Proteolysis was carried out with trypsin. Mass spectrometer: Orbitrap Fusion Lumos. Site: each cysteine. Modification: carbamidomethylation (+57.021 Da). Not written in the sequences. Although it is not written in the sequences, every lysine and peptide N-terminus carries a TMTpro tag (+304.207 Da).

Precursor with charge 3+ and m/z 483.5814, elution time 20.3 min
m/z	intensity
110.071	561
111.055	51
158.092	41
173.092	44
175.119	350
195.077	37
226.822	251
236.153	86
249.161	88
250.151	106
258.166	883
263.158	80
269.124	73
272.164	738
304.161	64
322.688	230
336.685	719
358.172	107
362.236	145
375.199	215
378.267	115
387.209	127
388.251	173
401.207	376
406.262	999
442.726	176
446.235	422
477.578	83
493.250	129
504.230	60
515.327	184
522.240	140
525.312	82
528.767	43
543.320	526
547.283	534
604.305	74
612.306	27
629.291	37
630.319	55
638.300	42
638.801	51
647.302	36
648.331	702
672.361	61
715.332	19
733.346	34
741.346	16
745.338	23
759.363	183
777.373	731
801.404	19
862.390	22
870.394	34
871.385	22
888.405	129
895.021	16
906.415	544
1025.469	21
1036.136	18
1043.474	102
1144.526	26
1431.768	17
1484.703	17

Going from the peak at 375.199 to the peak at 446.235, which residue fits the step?
Observed difference: 71.036. Matching residue: alanine (A). Residue mass: 71.037.

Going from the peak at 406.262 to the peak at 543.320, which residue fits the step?
The peaks are 137.058 apart, matching histidine (H) with residue mass 137.059.

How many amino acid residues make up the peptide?
10 residues in total.

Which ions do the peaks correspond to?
{"110.071": "imm H", "158.092": "y1-17", "173.092": "TA internal", "175.119": "y1", "263.158": "b2-18^2", "272.164": "b2^2", "304.161": "y2", "336.685": "b3^2", "358.172": "y3-17", "375.199": "y3", "378.267": "a1", "401.207": "b4^2", "406.262": "b1", "442.726": "b5-18^2", "446.235": "y4", "477.578": "prec-18^3", "493.250": "b6-18^2", "515.327": "a2", "522.240": "y9^2", "525.312": "b2-18", "528.767": "b7-18^2", "543.320": "b2", "547.283": "y5", "630.319": "y6-18", "648.331": "y6", "672.361": "b3", "759.363": "y7-18", "777.373": "y7", "801.404": "b4", "888.405": "y8-18", "906.415": "y8", "1025.469": "y9-18", "1043.474": "y9"}

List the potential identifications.
  THEQ[+0.9840]TTAAER | 99%

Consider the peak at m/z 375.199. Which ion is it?
At m/z 375.199 the ion is y3, which denotes the last 3 residues (AER), charge 1+.

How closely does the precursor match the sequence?
By calculation the m/z is 483.5815, which means an error of -0.3 ppm.

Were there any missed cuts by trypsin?
Zero missed sites.

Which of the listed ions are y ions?
y1, y2, y3, y4, y5, y6, y7, y8 and y9.